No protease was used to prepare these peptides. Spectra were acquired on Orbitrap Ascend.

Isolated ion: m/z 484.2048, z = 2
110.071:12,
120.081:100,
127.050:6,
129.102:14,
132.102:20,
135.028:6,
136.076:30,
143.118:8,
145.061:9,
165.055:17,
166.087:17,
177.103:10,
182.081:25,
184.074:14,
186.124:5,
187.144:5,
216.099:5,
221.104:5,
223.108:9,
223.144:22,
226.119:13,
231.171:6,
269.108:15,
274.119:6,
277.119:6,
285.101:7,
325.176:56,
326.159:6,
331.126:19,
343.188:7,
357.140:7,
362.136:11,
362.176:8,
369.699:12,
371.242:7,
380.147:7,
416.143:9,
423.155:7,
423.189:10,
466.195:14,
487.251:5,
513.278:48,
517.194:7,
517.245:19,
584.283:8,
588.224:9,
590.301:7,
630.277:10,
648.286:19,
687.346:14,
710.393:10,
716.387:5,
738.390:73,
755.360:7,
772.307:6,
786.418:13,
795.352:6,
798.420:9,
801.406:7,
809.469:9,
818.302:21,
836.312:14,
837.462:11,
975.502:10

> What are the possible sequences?
DGFMHM(+15.99)TL
Reliability: very high, 99%

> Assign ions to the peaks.
110.071	imm. H
120.081	imm. F
132.102	y1
145.061	a2
362.176	y3-H2O
416.143	int(MHM(+15.99))
517.194	int(MHM(+15.99)T)
517.245	y4
584.283	y5-CH4SO
588.224	b5
630.277	y5-H2O
648.286	y5
772.307	b7-CH4SO
795.352	y6
818.302	b7-H2O
836.312	b7

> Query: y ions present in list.
y1, y4, y5 and y6.

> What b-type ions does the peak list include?
b5 and b7.

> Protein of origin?
Aldehyde dehydrogenase family 3 member B1 (ALDH3B1, P43353), residues 390 to 397.

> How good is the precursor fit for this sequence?
Theory gives m/z 484.2042; the error is then +1.2 ppm.